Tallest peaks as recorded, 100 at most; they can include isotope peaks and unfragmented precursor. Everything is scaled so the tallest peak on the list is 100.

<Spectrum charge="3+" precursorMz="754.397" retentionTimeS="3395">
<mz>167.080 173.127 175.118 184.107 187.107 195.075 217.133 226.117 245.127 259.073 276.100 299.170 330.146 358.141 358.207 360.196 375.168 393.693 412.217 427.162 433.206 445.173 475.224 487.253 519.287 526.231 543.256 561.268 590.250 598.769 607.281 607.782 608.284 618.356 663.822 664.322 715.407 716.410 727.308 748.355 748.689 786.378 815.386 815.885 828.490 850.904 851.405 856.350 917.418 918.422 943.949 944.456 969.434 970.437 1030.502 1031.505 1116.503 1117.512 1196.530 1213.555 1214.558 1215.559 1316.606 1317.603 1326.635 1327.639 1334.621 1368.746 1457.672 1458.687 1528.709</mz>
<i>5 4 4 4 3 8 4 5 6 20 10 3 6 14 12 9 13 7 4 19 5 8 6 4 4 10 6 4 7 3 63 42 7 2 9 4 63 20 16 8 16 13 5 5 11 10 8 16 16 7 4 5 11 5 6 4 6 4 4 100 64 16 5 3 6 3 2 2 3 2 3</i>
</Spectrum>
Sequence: VFGEPYVTPDGATVIPVSTVGR (90%)
Chemical formula: C103H161N25O32
Monoisotopic mass: 2260.1739 Da
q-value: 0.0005
Source protein: Uncharacterized protein (MSMEI_3460, I7FMK1)
Fragment assignments:
175.118: y1+ +R
519.287: y5+
618.356: y6+ +V
715.407: y7+ +P
358.207: y7++
828.490: y8+ +I
1368.746: y14+
433.206: b4+
1334.621: b13+
1316.606: b13-H2O+
716.410: y7+ 13C
1317.603: b13-H2O+ 13C
Likely interfering peptide: QM(+15.99)VSVATAMIPFLEHDDANR (3+, m/z 754.36): b2+ 276.100, y3+ 360.196, b3+ 375.168, y4+ 475.224, b5+ 561.268, y5+ 590.250, y6+ 727.308, y7+ 856.350, y8+ 969.434, y9+ 1116.503, y10+ 1213.555, y11+ 1326.635, y12+ 1457.672, y13+ 1528.709

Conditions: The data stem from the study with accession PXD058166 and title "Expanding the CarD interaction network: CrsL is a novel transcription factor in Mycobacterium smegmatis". Derived from Mycolicibacterium smegmatis. Recorded for this sample: material: cells; genotype: CarD-FLAG; treatment: anhydrotetracycline induction; dose: 1 ng/mL anhydrotetracycline; time: stationary phase (24 h); medium: Middlebrook 7H9 with 0.2% glycerol and 0.05% Tween 80; extract: anti-FLAG immunoprecipitation eluate. The protein sample was treated with trypsin for digestion. Spectra were acquired by HCD fragmentation; the instrument was Orbitrap Fusion Lumos.